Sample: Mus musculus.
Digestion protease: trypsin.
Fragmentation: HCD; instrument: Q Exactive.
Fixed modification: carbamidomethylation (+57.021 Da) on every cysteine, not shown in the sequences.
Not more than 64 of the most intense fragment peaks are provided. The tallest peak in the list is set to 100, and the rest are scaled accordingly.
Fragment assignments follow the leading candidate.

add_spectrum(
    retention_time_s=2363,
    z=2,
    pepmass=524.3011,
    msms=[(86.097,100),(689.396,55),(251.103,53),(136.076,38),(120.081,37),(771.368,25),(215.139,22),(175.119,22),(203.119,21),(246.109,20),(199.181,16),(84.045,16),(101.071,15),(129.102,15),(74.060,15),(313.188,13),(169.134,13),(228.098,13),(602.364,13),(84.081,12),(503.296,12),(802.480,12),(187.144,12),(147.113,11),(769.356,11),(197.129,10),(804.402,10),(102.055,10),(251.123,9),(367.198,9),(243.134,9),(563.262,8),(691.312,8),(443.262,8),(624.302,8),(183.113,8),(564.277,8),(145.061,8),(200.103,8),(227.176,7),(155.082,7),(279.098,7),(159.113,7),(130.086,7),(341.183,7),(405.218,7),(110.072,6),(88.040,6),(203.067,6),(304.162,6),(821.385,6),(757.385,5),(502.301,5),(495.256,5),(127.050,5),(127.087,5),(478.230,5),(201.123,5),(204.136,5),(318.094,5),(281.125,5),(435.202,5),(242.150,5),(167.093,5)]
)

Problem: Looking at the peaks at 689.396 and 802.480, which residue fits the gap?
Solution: gap=113.084; residue=leucine or isoleucine (L/I); residue mass=113.084

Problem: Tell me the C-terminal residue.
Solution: R, arginine.

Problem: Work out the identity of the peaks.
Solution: {"y1 +R": 175.119, "y4 +NTL": 503.296, "y5 +V": 602.364, "y6 +S": 689.396, "y7 +I": 802.480, "b2 +SG": 145.061, "b3 +T": 246.109, "y8-18^2": 443.262, "b2-18": 127.050, "b3-18": 228.098, "b4-18": 341.183, "Imm-T": 74.060, "Imm-L/I": 86.097}

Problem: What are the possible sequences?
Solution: SGTISVNTLR (0.90)
Probably co-isolated: DYFEQYGK, 2+, precursor 525.23. Ions: y1 147.113, y2 204.136, b2 279.098, y3 367.198, y4 495.256, y5 624.302, y6 771.368